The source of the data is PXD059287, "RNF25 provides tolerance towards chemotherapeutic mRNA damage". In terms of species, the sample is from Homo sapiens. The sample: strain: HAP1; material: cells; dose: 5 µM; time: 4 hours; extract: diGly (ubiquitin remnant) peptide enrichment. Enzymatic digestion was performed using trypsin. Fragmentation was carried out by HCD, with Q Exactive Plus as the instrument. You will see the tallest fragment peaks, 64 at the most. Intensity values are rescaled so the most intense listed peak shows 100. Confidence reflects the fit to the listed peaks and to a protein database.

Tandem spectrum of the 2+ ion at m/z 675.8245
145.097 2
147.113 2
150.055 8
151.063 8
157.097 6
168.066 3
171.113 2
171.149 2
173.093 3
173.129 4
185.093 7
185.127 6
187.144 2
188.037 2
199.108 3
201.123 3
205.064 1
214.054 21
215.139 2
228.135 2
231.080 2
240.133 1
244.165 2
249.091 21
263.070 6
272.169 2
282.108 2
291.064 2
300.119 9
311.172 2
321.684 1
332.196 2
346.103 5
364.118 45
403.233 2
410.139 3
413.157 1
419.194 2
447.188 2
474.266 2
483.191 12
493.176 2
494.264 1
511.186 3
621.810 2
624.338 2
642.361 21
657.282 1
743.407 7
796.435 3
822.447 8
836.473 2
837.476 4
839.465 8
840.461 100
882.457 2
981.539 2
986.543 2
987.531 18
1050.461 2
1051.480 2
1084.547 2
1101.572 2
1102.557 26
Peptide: TM(+15.99)DFPTPAAAFR(+10.01)
Conf.: 99%
Chemical formula: C54[13C]6H89N11[15N]4O18S | Theoretical neutral mass: 1349.6313 Da | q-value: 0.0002 | From protein: NFU1 iron-sulfur cluster scaffold homolog, mitochondrial (NFU1, Q9UMS0) | Location: 85-96 | Neutral mass: 1349.634 Da | Stretches of unproven order: T1-M2, P7-A8
Ion assignments: 840.461 is y8+, 364.118 is b3+, 1102.557 is y10+, 249.091 is b2+, 642.361 is y6+, 987.531 is y9+, 483.191 is a4+, 300.119 is b3-CH4SO+, 822.447 is y8-H2O+, 185.093 is b2-CH4SO+, 743.407 is y7+, 263.070 is internal M(+15.99)D, 185.127 is y1+, 346.103 is b3-H2O+, 511.186 is b4+, 410.139 is internal M(+15.99)DF, 199.108 is internal PT, 403.233 is y3+, 474.266 is y4+, 171.113 is internal PT-CO, 447.188 is b4-CH4SO+, 332.196 is y2+, 231.080 is b2-H2O+, 311.172 is internal PAAA, 1084.547 is y10-H2O+, 493.176 is b4-H2O+, 240.133 is internal PAA, 321.684 is y6++, 494.264 is y9++